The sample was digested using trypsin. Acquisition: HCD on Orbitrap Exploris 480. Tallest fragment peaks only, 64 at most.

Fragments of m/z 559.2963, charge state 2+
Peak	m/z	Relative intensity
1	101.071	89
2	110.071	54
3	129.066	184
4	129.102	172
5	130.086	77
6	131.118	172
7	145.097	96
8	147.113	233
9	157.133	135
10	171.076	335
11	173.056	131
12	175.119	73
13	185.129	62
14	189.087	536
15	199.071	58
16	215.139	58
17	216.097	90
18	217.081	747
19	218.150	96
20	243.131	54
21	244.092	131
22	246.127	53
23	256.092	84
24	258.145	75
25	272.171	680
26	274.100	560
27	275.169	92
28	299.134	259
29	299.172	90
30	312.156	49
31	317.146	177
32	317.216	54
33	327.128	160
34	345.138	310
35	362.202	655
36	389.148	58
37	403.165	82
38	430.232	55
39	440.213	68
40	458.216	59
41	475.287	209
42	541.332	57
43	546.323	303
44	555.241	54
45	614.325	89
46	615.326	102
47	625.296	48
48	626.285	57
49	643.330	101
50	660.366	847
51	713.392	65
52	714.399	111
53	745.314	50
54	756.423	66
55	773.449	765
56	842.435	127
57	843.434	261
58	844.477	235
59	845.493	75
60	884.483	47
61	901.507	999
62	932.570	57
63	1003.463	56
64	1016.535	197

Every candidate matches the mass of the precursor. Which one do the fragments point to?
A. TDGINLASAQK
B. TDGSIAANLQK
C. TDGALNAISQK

C: TDGALNAISQK. Matched fragment ions of the b and y series: 9 for A, 8 for B and 12 for C.

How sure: 99%
Peak identities: 101.071 [immonium Q], 129.066 [int. GA], 129.102 [y_1-H2O], 130.086 [y_1-NH3], 147.113 [y_1], 157.133 [int. AL-CO], 173.056 [int. DG], 185.129 [int. AL], 189.087 [a_2], 199.071 [b_2-H2O], 216.097 [int. SQ], 217.081 [b_2], 244.092 [int. DGA], 256.092 [b_3-H2O], 258.145 [y_2-NH3], 274.100 [b_3], 275.169 [y_2], 299.172 [int. ALN], 317.146 [a_4], 327.128 [b_4-H2O], 345.138 [b_4], 362.202 [y_3], 440.213 [b_5-H2O], 475.287 [y_4], 546.323 [y_5], 555.241 [b_6-NH3], 625.296 [b_7-H2O], 660.366 [y_6], 756.423 [y_7-NH3], 773.449 [y_7], 884.483 [y_9-NH3], 901.507 [y_9], 1016.535 [y_10]
Likely also present: LC[Carbamidomethyl]EVVQDPR (2+), giving 175.119 [y_1], 272.171 [y_2], 403.165 [b_3], 614.325 [y_5], 713.392 [y_6], 842.435 [y_7]